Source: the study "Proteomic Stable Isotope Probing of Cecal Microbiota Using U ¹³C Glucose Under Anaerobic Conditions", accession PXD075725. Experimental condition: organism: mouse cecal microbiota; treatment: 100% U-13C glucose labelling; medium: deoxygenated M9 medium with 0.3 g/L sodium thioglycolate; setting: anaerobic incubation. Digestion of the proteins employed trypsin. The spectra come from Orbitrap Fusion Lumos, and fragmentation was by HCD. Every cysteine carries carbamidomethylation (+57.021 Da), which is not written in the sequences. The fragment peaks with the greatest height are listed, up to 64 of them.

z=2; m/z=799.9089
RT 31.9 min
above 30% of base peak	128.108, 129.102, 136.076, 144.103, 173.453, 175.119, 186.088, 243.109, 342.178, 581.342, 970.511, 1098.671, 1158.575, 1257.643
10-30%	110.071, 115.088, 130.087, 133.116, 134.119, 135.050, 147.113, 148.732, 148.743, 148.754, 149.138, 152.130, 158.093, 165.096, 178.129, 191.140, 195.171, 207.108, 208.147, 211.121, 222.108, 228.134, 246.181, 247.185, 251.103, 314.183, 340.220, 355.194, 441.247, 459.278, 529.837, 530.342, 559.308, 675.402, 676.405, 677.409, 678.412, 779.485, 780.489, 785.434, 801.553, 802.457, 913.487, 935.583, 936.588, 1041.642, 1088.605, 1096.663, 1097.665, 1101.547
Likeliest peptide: NAGVVGMGGAGFPTHVK, probability 99%
Modified residues: none
Calculated mass: 1597.8035 Da
Error: -0.2 ppm
Share of listed intensity explained: 39%
Cleavages seen: 11 of 16
Residues the ladder does not order: N1-A2, G9-A10, G11-F12, P13-H15
Peaks accounted for:
* 110.071 = immonium H
* 129.102 = y1-H2O
* 130.087 = y1-NH3
* 147.113 = y1
* 158.093 = a2
* 186.088 = b2
* 228.134 = internal AGV
* 243.109 = b3
* 246.181 = y2
* 314.183 = a4
* 342.178 = b4
* 441.247 = b5
* 581.342 = y5
* 785.434 = y7
* 913.487 = y9
* 970.511 = y10
* 1101.547 = y11
* 1158.575 = y12
* 1257.643 = y13